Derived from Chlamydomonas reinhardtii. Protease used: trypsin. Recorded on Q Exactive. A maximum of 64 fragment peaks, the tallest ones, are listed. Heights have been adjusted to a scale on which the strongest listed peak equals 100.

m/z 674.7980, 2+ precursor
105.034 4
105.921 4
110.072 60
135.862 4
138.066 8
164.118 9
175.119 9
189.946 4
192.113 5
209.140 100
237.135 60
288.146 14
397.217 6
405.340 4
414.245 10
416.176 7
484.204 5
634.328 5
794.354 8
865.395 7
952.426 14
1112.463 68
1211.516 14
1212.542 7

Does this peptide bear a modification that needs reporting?
Yes. To be listed: carbamidomethylation on C3 and carbamidomethylation on C6.

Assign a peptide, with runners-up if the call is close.
1. HVC[+57.0215]SAC[+57.0215]GYPAAR, near certain

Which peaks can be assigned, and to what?
* 110.072 = imm. H
* 175.119 = y1
* 209.140 = a2
* 237.135 = b2
* 397.217 = y4-NH3
* 414.245 = y4
* 484.204 = b4
* 634.328 = y6
* 794.354 = y7
* 865.395 = y8
* 952.426 = y9
* 1112.463 = y10
* 1211.516 = y11

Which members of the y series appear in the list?
y1, y4, y6, y7, y8, y9, y10 and y11.

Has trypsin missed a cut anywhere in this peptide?
No, none.

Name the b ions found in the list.
b2 and b4.

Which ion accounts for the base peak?
m/z 209.140 is due to a2, that is, the first 2 residues (HV), charge 1+, minus CO.